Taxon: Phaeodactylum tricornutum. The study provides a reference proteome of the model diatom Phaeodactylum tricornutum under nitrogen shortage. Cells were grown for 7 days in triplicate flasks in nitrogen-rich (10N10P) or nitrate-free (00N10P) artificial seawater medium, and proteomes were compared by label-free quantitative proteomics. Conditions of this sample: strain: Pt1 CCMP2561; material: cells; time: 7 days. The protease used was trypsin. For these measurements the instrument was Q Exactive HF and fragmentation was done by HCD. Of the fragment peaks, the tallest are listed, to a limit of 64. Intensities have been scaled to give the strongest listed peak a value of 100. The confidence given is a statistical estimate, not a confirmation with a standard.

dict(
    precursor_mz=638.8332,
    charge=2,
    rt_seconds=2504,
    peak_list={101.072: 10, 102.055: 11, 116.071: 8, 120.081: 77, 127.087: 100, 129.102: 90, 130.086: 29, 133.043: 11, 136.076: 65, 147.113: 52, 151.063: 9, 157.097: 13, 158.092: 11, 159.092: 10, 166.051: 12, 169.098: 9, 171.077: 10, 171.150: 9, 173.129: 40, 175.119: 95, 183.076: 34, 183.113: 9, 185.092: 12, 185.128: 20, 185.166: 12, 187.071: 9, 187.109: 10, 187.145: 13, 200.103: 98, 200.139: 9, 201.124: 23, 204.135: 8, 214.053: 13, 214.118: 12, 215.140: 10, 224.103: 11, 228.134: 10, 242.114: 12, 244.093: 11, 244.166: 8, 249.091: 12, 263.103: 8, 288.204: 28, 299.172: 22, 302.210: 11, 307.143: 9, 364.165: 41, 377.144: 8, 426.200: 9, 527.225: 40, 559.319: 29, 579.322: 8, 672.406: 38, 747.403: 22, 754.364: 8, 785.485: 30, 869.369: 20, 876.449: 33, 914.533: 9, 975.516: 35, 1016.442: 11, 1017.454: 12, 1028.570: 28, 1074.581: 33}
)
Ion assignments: imm(E) = 102.06; y1-NH3 = 158.09; y1 = 175.12; b2-CH4SO = 185.09; b2 = 249.09; y5 = 559.32; y6 = 672.41; y7 = 785.49; y8 = 914.53; y9 = 1028.57
Candidate: TM[Oxidation]NEIILAAER
Probability correct: 99%
Formula: C53H93N15O19S
Precursor mass error: +2.0 ppm
Matched intensity: 18%
Bond coverage: 6 of 10
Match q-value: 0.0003
Source protein: Pyruvate kinase (PTTT1_LOCUS31943, A0A8J9S9Q3)
Precursor neutral mass: 1275.652 Da
Order not fixed by the main ion series: T1-M2, L7-E10